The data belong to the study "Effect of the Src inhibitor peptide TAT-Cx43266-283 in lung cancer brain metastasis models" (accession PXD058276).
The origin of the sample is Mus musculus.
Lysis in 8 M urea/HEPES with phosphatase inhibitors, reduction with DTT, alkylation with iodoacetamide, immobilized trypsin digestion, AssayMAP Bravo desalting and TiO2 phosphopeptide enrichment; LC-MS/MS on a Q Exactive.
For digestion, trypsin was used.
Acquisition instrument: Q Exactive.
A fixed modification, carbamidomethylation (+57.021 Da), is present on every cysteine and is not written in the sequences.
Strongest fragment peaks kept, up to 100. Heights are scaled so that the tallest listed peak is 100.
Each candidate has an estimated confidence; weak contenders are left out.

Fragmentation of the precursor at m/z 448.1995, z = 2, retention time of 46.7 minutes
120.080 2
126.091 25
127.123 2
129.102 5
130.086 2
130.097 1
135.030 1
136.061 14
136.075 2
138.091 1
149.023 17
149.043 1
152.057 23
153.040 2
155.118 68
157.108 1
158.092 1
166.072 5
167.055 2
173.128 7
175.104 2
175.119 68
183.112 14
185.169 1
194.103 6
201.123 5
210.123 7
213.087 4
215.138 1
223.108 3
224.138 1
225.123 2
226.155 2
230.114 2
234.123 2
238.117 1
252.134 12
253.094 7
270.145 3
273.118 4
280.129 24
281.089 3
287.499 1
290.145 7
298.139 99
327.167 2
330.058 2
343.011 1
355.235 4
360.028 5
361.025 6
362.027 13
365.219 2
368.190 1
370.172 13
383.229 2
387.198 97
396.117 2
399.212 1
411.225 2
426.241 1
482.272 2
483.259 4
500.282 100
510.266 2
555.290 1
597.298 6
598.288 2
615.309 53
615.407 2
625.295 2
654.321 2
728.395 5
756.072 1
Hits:
- S[+79.9663]LDLPDR (confident, 99%)
PTMs: phosphorylation on S1
Formula: C34H59N10O16P
Monoisotopic mass: 894.3848 Da
Precursor mass error: -0.4 ppm
Matched intensity: 62%
Bond coverage: 6 of 6
Taxon: Mus musculus
Observed mass: 894.384 Da
Peaks accounted for: y(1)-H2O = 157.108 | y(1)-NH3 = 158.092 | y(1) = 175.119 | b(2)-H3PO4 = 183.112 | int(PD) = 213.087 | a(2) = 253.094 | y(2)-NH3 = 273.118 | b(2) = 281.089 | y(2) = 290.145 | b(3)-H3PO4 = 298.139 | y(3)-NH3 = 370.172 | y(3) = 387.198 | b(3) = 396.117 | precursor-H3PO4++ = 399.212 | b(4)-H3PO4 = 411.225 | y(4)-H2O = 482.272 | y(4)-NH3 = 483.259 | y(4) = 500.282 | y(5)-H2O = 597.298 | y(5)-NH3 = 598.288 | y(5) = 615.309 | y(6) = 728.395